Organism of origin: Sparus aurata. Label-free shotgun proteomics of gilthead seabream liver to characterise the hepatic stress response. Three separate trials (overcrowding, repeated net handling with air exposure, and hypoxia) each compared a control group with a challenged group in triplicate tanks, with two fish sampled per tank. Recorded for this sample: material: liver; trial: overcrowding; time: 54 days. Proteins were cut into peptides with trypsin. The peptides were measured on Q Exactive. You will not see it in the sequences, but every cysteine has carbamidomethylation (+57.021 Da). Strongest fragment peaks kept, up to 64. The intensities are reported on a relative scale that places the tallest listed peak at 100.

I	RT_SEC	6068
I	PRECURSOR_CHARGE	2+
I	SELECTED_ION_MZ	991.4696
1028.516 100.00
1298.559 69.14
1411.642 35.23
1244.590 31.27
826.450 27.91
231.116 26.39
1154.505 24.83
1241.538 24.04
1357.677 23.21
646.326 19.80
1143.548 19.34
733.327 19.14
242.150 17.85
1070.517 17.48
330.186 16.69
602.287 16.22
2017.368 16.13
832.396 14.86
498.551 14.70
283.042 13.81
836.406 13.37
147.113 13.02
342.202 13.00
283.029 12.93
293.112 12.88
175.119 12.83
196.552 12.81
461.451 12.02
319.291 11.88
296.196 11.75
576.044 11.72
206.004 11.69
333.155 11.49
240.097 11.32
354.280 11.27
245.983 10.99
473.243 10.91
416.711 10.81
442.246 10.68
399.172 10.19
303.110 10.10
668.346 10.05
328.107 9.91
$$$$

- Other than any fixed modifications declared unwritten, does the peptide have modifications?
  No modifications to list.

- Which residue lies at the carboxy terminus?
  R, arginine.

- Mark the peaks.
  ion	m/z
y1 +R	175.12
y5	602.29
y6 +M	733.33
y7 +V	832.40
y9 +PV	1028.52
y10 +D	1143.55
y11 +T	1244.59
y12 +I	1357.68
b2 +YE	293.11
y15-18^2	836.41
int PVV	296.20
int VVM	330.19
int QGF	333.16

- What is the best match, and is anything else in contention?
  YEQGFITDPVVMSPNER - 99%

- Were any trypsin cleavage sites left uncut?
  It has none.